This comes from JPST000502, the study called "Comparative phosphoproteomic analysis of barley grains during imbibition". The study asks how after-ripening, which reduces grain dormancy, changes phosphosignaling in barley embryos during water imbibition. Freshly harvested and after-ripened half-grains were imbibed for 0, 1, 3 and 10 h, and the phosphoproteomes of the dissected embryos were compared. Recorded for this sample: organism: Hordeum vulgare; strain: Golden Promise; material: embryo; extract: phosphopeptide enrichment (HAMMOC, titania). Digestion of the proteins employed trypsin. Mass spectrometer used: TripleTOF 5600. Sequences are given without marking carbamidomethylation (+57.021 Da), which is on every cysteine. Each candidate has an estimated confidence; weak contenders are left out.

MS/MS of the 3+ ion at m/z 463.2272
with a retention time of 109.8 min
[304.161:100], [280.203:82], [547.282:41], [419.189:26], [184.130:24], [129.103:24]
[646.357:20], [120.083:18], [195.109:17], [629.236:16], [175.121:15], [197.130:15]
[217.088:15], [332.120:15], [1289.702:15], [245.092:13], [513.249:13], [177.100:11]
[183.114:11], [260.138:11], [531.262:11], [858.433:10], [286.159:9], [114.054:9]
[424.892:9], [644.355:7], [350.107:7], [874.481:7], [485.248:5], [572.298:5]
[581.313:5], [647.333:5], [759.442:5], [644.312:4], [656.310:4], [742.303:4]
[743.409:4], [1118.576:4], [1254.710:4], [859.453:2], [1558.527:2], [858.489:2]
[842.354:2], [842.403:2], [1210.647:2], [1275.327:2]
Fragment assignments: [(175.12, "y1 +R"), (304.16, "y2 +E"), (419.19, "y3 +D"), (547.28, "y4 +K"), (646.36, "y5 +V"), (759.44, "y6 +L"), (629.24, "b5"), (742.30, "b6 +L"), (485.25, "b8(2+) +VK"), (183.11, "b2-17"), (350.11, "b3-17"), (531.26, "b5-98"), (743.41, "b7-98"), (120.08, "imm F")]
Best candidate: KAS[+79.9663]FDLVKDER
Estimated confidence: 99%
Other possibilities: none close
Matched intensity: 45%
Backbone bonds with an ion: 6 of 10
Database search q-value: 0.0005
Order not fixed by the main ion series: K1-D5